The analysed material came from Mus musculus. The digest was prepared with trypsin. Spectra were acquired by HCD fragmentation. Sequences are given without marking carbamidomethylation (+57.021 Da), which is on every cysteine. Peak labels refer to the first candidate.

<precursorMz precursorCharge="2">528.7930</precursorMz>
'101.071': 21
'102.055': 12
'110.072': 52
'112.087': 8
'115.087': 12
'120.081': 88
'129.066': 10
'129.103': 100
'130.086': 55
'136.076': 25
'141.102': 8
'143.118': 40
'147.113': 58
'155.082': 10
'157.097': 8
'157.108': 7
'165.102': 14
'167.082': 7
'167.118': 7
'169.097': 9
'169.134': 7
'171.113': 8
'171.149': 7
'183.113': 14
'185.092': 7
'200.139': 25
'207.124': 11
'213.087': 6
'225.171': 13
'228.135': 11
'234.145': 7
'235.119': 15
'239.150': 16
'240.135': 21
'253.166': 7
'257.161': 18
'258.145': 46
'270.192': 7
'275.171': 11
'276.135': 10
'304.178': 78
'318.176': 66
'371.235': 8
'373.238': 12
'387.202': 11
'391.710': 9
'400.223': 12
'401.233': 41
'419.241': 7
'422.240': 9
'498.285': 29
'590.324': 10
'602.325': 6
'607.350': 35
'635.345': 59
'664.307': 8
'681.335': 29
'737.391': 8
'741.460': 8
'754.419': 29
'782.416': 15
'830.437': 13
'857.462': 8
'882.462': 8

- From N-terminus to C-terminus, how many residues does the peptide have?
  Residue count: 8.

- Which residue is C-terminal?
  Lysine (K).

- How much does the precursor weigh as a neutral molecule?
  From (m/z − 1.00728) × 2 we get 1055.571 Da.

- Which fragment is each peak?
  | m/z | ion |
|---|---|
| 147.113 | y1 +K |
| 275.171 | y2 +Q |
| 422.240 | y3 +F |
| 270.192 | b2 +RI |
| 401.233 | b3 +M |
| 498.285 | b4 +P |
| 635.345 | b5 +H |
| 318.176 | b5^2 |
| 782.416 | b6 +F |
| 391.710 | b6^2 |
| 129.103 | y1-H2O |
| 130.086 | y1-NH3 |
| 257.161 | y2-H2O |
| 258.145 | y2-NH3 |
| 253.166 | b2-NH3 |
| 373.238 | a3 |
| 607.350 | a5 |
| 754.419 | a6 |
| 207.124 | internal PH-CO |
| 235.119 | internal PH |
| 276.135 | internal FQ |
| 101.071 | imm. Q |
| 110.072 | imm. H |
| 112.087 | imm. R-NH3 |
| 120.081 | imm. F |

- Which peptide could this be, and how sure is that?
  RIMPHFQK (high, 99%)

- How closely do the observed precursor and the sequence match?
  The calculated value is m/z 528.7922, and the resulting error is +1.5 ppm.

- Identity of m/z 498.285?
  m/z 498.285 is labelled b4, which refers to the first 4 residues (RIMP), charge 1+.